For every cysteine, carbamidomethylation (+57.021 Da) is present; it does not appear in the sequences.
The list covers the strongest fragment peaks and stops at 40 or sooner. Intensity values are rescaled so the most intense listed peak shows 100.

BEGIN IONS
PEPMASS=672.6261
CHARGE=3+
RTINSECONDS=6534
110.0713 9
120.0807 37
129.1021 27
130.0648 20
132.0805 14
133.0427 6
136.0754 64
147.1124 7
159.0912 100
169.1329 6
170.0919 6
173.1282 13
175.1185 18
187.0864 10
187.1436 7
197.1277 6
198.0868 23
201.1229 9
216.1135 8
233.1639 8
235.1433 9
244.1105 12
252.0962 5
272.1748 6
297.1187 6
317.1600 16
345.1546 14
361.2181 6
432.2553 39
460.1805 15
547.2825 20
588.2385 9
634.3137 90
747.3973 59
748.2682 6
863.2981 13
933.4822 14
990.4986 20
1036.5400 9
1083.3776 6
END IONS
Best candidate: (+26)-NGFDQCDYGWLSDASVR 90%
Modified residues: an acetaldehyde adduct on the N-terminus | Explained intensity: 78% | Backbone bonds with an ion: 14 of 16 | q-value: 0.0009 | Source protein: Versican core protein (VCAN, P13611) | Protein positions: 289-305 | Organism: Homo sapiens | Residues whose order the peaks leave open: N1-G2, S15-V16
Ions assigned: 175.1185: y1, 361.2181: y3, 432.2553: y4, 547.2825: y5, 634.3137: y6, 747.3973: y7, 933.4822: y8, 990.4986: y9, 198.0868: b2, 345.1546: b3, 460.1805: b4, 588.2385: b5, 748.2682: b6, 863.2981: b7, 1083.3776: b9, 170.0919: a2, 317.1600: a3, 173.1282: LS-CO internal, 201.1229: LS internal, 120.0807: imm(F), 133.0427: imm(C(cam)), 136.0754: imm(Y), 159.0912: imm(W)

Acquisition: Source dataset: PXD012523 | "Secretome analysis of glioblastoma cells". In terms of species, the sample is from Homo sapiens. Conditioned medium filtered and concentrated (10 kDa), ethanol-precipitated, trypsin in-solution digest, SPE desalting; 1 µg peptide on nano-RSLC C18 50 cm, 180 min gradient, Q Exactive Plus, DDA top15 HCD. Proteolysis: trypsin. For these spectra the fragmentation method was HCD.